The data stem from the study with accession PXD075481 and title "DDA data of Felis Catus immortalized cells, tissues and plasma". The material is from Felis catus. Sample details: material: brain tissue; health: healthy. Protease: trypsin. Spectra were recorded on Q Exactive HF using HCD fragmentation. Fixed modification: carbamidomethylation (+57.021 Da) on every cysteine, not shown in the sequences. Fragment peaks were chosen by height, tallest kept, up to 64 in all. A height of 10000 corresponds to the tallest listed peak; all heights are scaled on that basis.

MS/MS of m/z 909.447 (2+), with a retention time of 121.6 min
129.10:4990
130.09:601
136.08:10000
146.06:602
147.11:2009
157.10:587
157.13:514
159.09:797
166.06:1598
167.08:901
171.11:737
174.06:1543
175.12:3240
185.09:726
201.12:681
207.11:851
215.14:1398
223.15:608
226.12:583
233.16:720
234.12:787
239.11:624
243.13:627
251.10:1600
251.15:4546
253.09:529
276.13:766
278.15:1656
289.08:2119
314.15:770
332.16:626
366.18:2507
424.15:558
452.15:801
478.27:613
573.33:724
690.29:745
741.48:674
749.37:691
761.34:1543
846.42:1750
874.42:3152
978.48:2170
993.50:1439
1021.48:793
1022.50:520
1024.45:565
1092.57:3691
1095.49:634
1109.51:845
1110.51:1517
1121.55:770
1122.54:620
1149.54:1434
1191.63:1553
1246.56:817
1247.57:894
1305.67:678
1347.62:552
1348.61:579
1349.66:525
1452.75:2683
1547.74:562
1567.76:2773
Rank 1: LHDFNVGGYIEAVLDR
Reliability: fairly confident
Runners-up: none close
Elemental formula: C82H124N22O25; Bond coverage: 7 of 15; Residues whose order the peaks leave open: L1-H2, G7-E11, A12-D15
Peak identities:
mz,ion
175.12,y1+
573.33,y5+
1092.57,y10+
1191.63,y11+
1305.67,y12+
1452.75,y13+
1567.76,y14+
251.15,b2+
366.18,b3+
223.15,a2+
136.08,immonium Y